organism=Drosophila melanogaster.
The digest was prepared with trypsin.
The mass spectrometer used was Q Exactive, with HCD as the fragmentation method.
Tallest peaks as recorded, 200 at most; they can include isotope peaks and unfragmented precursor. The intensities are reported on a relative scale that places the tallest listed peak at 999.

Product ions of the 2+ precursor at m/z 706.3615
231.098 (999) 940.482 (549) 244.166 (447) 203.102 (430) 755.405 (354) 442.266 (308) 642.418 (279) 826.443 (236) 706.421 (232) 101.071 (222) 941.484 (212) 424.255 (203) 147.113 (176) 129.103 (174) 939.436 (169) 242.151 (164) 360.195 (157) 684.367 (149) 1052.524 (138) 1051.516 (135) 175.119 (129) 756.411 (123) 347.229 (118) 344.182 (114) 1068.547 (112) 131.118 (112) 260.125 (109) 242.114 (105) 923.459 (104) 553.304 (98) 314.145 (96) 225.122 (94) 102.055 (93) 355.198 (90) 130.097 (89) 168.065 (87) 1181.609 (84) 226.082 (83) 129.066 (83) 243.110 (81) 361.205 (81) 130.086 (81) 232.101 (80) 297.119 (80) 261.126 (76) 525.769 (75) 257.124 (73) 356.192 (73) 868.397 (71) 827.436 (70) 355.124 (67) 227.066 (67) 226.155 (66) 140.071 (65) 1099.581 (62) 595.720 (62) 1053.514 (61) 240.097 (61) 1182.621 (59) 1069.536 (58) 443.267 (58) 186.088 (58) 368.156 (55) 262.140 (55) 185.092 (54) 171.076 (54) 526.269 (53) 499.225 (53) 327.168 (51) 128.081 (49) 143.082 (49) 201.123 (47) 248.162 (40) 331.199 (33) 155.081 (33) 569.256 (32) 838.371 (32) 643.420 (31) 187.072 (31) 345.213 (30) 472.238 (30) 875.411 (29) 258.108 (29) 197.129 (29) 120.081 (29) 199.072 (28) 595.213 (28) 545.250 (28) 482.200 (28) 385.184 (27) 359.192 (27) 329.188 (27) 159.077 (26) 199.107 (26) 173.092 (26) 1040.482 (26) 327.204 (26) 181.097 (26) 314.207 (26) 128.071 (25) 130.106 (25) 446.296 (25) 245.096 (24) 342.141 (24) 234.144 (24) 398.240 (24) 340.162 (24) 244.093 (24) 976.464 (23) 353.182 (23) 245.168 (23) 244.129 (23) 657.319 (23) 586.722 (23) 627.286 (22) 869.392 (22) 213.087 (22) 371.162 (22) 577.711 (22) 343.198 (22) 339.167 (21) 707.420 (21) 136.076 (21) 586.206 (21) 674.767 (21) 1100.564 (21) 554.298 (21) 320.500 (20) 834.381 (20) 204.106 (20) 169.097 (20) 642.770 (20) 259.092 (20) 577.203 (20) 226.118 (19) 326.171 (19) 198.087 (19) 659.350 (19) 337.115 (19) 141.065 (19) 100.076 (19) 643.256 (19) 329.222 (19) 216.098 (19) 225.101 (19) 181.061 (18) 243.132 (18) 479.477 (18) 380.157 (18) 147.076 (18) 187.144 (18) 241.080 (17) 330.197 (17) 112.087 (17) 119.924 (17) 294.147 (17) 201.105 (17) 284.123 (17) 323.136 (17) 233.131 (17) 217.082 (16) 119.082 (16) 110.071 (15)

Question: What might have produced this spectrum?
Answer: TELQNAANQPTPK
Posterior probability: 0.99
Could also be: nothing close

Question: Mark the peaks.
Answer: 101.071 immonium Q, 102.055 immonium E, 129.103 y1-H2O, 130.086 y1-NH3, 130.106 y1-H2O isotope, 143.082 internal-AA, 147.113 y1, 181.097 internal-PT-H2O, 186.088 internal-NA, 199.107 internal-PT, 203.102 a2, 204.106 a2 isotope, 213.087 b2-H2O, 225.122 internal-EL-H2O, 226.118 internal-QP, 226.155 y2-H2O, 231.098 b2, 232.101 b2 isotope, 242.151 internal-LQ, 243.110 internal-QN, 243.132 internal-EL, 244.166 y2, 245.168 y2 isotope, 257.124 internal-NAA, 314.145 internal-QNA, 326.171 b3-H2O, 327.168 internal-QPT, 327.204 y3-H2O, 340.162 internal-NQP, 344.182 b3, 345.213 y3, 356.192 internal-LQN, 385.184 internal-QNAA, 424.255 y4-H2O, 442.266 y4, 443.267 y4 isotope, 472.238 b4, 525.769 y10-H2O 2+, 526.269 y10-H2O 2+ isotope, 553.304 y5-NH3, 569.256 b5-NH3, 657.319 b6, 684.367 y6, 755.405 y7, 756.411 y7 isotope, 826.443 y8, 923.459 y9-NH3, 940.482 y9, 941.484 y9 isotope, 1051.516 y10-NH3, 1052.524 y10-NH3 isotope, 1068.547 y10

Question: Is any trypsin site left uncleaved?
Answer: No missed sites.